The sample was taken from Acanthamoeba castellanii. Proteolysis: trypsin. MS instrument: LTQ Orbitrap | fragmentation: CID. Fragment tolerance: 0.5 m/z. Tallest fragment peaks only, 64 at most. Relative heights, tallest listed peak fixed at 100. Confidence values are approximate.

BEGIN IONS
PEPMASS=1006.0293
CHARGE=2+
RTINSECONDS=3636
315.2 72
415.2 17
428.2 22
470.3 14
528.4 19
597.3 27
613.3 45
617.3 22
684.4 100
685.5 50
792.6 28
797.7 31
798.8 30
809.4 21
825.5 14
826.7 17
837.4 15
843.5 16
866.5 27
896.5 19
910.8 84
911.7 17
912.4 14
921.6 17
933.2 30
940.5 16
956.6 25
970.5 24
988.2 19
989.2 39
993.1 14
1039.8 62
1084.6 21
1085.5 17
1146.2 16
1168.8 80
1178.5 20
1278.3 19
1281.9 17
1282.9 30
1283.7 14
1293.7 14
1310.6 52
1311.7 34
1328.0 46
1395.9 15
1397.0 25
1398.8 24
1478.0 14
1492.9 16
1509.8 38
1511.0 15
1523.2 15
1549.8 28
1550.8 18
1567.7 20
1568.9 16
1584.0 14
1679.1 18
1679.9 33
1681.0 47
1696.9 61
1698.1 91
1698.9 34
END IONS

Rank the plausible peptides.
TTNNANNLEELIANALPAK
Confidence: 0.99

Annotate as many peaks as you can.
y3 at 315.2 | y4 at 428.2 | y6 at 613.3 | y7 at 684.4 | y8 at 797.7 | y9 at 910.8 | y10 at 1039.8 | y11 at 1168.8 | y12 at 1281.9 | y13 at 1395.9 | y14 at 1509.8 | b8 at 843.5 | b12 at 1328.0 | b13 at 1398.8 | b15 at 1584.0 | b16 at 1696.9 | y14-NH3 at 1492.9 | b8-H2O at 825.5 | b8-NH3 at 826.7 | b10-NH3 at 1084.6 | b16-H2O at 1679.1 | y7 M+1 at 685.5 | y9 M+1 at 911.7 | b10-NH3 M+1 at 1085.5